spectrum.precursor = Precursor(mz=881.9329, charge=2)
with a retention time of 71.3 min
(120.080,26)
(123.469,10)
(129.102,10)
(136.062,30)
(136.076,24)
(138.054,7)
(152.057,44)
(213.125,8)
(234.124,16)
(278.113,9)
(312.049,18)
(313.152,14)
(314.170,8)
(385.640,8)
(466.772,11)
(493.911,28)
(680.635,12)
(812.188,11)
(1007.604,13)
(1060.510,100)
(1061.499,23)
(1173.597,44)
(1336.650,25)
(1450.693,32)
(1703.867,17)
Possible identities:
* LPYRATENDIYNFF: 90%
Molecular formula: C83H115N19O24 | Calculated mass: 1761.8362 Da | Precursor mass error: +8.5 ppm | Matched intensity: 50% | Bonds covered: 4 of 13
Annotated peaks: imm(F) = 120.080, imm(Y) = 136.076, int(YN) = 278.113, y2 = 313.152, b9 = 1060.510, b10 = 1173.597, b11 = 1336.650, b12 = 1450.693

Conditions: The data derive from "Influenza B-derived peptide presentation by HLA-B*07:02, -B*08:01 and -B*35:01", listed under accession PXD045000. The sample was taken from Homo sapiens. Conditions of this sample: strain: C1R.B*35:01; material: B-lymphoblastoid cells; genotype: transfected with HLA-B*35:01; treatment: uninfected; extract: HLA class I peptides immunopurified with W6/32 antibody; fraction: pool 1. Take into account that no protease digestion was applied to these peptides. These spectra were measured on Q Exactive.